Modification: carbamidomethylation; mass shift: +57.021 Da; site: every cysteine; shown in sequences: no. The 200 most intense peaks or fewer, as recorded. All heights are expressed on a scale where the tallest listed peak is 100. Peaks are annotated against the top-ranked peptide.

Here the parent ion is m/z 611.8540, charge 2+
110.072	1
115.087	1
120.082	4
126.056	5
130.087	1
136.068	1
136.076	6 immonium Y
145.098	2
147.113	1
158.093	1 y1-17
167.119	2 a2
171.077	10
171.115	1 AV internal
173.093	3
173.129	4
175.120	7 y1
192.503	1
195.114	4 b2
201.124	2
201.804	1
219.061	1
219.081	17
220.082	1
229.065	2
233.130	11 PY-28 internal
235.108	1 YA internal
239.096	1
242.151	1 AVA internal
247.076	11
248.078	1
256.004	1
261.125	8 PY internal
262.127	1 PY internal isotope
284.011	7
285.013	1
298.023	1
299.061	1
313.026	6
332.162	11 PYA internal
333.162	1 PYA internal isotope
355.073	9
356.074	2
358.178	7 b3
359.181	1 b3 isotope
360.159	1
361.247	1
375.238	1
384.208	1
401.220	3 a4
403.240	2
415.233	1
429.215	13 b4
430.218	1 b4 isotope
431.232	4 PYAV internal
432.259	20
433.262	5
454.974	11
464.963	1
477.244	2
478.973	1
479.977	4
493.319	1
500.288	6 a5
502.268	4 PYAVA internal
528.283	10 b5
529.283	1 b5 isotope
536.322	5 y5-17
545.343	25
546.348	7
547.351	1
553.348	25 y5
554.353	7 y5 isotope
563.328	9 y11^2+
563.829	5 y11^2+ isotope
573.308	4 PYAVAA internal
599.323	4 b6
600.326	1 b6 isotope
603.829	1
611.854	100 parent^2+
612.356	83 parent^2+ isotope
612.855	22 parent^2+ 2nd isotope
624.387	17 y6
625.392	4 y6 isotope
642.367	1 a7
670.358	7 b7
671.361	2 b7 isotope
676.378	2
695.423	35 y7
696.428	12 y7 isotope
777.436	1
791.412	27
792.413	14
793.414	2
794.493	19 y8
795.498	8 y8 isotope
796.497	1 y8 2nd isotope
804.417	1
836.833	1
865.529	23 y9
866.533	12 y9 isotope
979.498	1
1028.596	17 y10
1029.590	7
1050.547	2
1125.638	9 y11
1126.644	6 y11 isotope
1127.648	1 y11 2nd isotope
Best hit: PPYAVAAPPLAR
Est. probability: 0.99
Modifications: none
Calculated monoisotopic mass: 1221.6870 Da
Precursor mass error: +5.3 ppm
From protein: Cdc42 effector protein 4 (CDC42EP4, Q9H3Q1)
Protein's organism: Homo sapiens
Measured neutral mass: 1221.693 Da

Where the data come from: The analysed material came from Homo sapiens. Ions fragmented via HCD.